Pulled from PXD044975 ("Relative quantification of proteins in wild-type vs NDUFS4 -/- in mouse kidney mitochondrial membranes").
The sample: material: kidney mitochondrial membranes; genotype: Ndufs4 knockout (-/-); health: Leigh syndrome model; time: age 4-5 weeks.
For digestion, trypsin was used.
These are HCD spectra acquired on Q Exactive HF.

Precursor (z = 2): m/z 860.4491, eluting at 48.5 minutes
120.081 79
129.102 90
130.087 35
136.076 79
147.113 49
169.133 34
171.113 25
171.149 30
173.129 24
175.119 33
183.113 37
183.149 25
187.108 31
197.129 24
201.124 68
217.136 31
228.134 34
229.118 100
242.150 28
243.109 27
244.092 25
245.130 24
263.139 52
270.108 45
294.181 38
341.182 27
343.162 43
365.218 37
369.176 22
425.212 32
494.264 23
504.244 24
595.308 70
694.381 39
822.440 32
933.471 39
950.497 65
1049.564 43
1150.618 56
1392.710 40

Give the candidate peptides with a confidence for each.
LDVGGGATVQQVTEAFK (confidence 99%)

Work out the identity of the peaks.
120.081 immonium F | 129.102 y1-H2O+ | 130.087 y1-NH3+ | 147.113 y1+ | 201.124 a2+ | 228.134 int(VQ) | 229.118 b2+ | 243.109 int(GGGA) | 294.181 y2+ | 365.218 y3+ | 494.264 y4+ | 595.308 y5+ | 694.381 y6+ | 822.440 y7+ | 933.471 y8-NH3+ | 950.497 y8+ | 1049.564 y9+ | 1150.618 y10+ | 1392.710 y14+

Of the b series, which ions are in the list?
b2.

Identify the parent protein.
Succinate--CoA ligase [ADP-forming] subunit beta, mitochondrial (Sucla2, Q9Z2I9), residues 346 to 362.

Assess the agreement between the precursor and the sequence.
Against the calculated m/z of 860.4492, the error is -0.2 ppm.

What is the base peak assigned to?
The peak at m/z 229.118 belongs to b2+, i.e. the first 2 residues (LD), charge 1+.